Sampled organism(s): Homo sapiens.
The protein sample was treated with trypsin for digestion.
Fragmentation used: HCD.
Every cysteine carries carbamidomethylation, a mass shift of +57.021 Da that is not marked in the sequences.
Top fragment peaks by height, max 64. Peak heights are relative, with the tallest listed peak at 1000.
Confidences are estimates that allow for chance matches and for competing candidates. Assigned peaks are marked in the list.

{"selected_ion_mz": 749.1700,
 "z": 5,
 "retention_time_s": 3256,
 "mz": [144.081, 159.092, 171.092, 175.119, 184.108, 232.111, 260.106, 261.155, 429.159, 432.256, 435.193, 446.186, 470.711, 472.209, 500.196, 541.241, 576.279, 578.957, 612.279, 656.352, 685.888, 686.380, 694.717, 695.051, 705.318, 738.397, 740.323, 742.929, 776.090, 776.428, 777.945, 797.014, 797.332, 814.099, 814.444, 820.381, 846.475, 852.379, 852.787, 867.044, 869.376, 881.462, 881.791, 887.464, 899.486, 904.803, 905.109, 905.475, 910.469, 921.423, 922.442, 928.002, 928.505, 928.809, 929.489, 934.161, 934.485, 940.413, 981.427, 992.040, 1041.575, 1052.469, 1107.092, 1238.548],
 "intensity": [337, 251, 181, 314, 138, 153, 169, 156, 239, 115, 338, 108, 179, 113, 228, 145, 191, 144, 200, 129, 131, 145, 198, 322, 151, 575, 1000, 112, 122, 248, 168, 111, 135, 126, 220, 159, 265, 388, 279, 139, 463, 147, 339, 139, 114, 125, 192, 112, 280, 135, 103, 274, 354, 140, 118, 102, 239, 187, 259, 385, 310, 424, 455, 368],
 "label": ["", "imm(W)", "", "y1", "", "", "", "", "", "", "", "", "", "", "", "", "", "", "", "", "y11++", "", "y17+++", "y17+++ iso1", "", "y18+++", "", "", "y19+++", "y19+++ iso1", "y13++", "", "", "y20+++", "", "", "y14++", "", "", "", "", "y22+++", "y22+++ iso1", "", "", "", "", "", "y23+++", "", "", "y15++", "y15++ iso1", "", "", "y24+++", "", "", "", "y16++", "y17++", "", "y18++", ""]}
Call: WINEAQEAASSDNIMVQYHALGVLYHLRKNDR (very likely)
Chemical formula: C164H253N49O50S
Precursor mass error: -9.2 ppm
Matched intensity: 37%
Bond coverage: 13 of 31
Protein match: Coatomer subunit gamma-2 (COPG2, Q9UBF2)
Residues: 177-208
Protein's organism: Homo sapiens
Neutral mass: 3740.814 Da
Order not fixed by the main ion series: W1-A8, S11-D12, A20-L21, G22-D31